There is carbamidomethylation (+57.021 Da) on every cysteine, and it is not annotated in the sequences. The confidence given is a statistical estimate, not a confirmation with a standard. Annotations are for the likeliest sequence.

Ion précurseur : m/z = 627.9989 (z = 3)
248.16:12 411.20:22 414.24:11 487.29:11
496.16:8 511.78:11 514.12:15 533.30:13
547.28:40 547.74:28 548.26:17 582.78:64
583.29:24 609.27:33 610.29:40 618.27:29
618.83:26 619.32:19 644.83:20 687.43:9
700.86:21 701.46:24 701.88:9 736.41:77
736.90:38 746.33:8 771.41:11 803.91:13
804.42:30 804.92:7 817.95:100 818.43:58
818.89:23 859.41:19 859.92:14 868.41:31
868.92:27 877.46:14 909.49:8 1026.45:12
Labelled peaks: 248.16 [y2] | 411.20 [y3] | 909.49 [y8] | 771.41 [y13++] | 487.29 [b8++] | 700.86 [b12++] | 736.41 [b13++] | 817.95 [b14++] | 868.41 [b15++] | 583.29 [b5-H2O] | 859.41 [b15-H2O++]
Peptide call: ALRPYRSEEANIAYTK
Match confidence: probable
Precursor error: +0.2 ppm | Share of listed intensity explained: 34% | Species: Acidithiobacillus caldus | Precursor neutral mass: 1880.975 Da

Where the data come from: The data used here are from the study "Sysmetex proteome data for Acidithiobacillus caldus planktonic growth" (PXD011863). Sample species: Acidithiobacillus caldus. Sample conditions: material: planktonic cells. The proteins underwent trypsin digestion. Instrument: LTQ Orbitrap Elite. Low-resolution MS/MS; allow 0.5 m/z on fragment masses.